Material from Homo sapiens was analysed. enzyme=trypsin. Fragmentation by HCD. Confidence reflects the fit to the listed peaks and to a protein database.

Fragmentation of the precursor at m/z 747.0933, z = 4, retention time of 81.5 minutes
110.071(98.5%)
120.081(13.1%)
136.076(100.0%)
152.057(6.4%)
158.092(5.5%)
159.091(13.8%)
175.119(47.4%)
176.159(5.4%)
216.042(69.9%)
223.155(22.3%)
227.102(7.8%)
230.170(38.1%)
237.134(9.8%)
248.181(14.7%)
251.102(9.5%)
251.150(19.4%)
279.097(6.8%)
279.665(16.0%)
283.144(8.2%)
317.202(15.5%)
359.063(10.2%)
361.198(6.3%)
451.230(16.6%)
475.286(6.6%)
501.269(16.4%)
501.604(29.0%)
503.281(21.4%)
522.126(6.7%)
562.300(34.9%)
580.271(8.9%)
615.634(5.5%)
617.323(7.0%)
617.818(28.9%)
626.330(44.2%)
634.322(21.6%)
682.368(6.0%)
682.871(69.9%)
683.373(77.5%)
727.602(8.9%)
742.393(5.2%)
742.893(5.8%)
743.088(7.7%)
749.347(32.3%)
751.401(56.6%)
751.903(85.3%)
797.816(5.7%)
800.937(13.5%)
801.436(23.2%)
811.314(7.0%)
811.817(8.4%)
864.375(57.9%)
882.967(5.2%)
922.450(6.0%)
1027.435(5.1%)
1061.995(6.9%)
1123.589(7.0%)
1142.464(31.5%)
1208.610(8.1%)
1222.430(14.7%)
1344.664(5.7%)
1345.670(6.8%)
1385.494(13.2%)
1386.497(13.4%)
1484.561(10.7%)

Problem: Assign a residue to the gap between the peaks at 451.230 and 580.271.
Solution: Between the peaks lies a gap of 129.041, matching glutamate (E), for which the residue mass is 129.043.

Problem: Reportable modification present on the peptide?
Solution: Yes. Reportable: a TMT 6/10/11-plex tag on the N-terminus, phosphorylation on Y8 and a TMT 6/10/11-plex tag on K14.

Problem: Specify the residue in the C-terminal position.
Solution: Arginine, i.e. R.

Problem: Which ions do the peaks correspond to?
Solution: 175.119: y1 +R; 451.230: y3 +FE; 580.271: y4 +E; 1123.589: y7 +GK[TMT6plex]E; 562.300: y7^2; 626.330: y8^2 +Q; 682.871: y9^2 +L; 751.401: y10^2 +H; 501.269: y10^3; 800.937: y11^2 +V; 922.450: y12^2 +Y[Phospho]; 317.202: b1 +[TMT6plex]-S; 503.281: b2 +W; 634.322: b3 +M; 749.347: b4 +D; 864.375: b5 +D; 1027.435: b6 +Y; 1142.464: b7 +D; 1385.494: b8 +Y[Phospho]; 1484.561: b9 +V; 811.314: b10^2 +H; 158.092: y1-17; 617.323: y8-18^2; 617.818: y8-17^2; 742.393: y10-18^2; 742.893: y10-17^2; 475.286: a2; 223.155: internal-HL-28; 237.134: internal-VH; 251.102: internal-DY-28; 251.150: internal-HL; 279.097: internal-DY; 359.063: internal-DY[Phospho]; 522.126: internal-YDY[Phospho]; 110.071: Imm-H; 120.081: Imm-F; 136.076: Imm-Y; 159.091: Imm-W; 216.042: Imm-Y(ph); 230.170: whole tag; 501.604: y10^3 M+1; 683.373: y9^2 M+1; 751.903: y10^2 M+1; 801.436: y11^2 M+1; 811.817: b10^2 M+1; 1386.497: b8 M+1

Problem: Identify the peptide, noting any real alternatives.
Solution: [TMT6plex]-SWMDDYDY[Phospho]VHLQGK[TMT6plex]EEFER (95%)

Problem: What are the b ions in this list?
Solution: b1, b2, b3, b4, b5, b6, b7, b8, b9 and b10.

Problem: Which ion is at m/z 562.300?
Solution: What appears at m/z 562.300 is y7^2, namely the last 7 residues (GKEEFER), charge 2+.